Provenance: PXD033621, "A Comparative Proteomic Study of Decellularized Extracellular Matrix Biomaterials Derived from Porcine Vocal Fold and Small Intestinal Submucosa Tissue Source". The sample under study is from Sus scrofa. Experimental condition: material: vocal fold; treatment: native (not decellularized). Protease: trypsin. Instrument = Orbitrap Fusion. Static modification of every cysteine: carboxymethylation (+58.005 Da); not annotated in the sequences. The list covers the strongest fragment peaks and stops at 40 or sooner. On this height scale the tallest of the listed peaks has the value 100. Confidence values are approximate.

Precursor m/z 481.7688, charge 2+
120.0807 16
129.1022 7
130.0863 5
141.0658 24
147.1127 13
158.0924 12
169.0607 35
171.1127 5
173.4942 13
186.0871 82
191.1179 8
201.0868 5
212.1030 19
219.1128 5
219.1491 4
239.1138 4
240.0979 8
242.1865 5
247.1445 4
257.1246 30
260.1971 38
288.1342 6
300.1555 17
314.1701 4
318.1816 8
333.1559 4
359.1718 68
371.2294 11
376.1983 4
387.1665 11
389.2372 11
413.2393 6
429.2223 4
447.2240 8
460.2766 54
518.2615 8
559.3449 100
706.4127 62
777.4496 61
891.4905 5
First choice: ANAFVAELK
Assignment confidence: 0.99
PTMs: none
Theoretical neutral mass: 961.5233 Da
Share of listed intensity explained: 82%
Precursor neutral mass: 961.523 Da
Assignments: 120.0807 immonium F | 129.1022 y1-H2O | 130.0863 y1-NH3 | 147.1127 y1 | 158.0924 a2 | 169.0607 b2-NH3 | 171.1127 int. VA | 186.0871 b2 | 191.1179 int. AF-CO | 201.0868 int. AE | 219.1128 int. AF | 219.1491 int. FV-CO | 239.1138 b3-H2O | 240.0979 b3-NH3 | 242.1865 y2-H2O | 247.1445 int. FV | 257.1246 b3 | 260.1971 y2 | 300.1555 int. VAE | 314.1701 int. AEL | 318.1816 int. AFV | 333.1559 int. NAF | 371.2294 y3-H2O | 387.1665 b4-NH3 | 389.2372 y3 | 413.2393 int. VAEL | 447.2240 int. FVAE | 460.2766 y4 | 559.3449 y5 | 706.4127 y6 | 777.4496 y7 | 891.4905 y8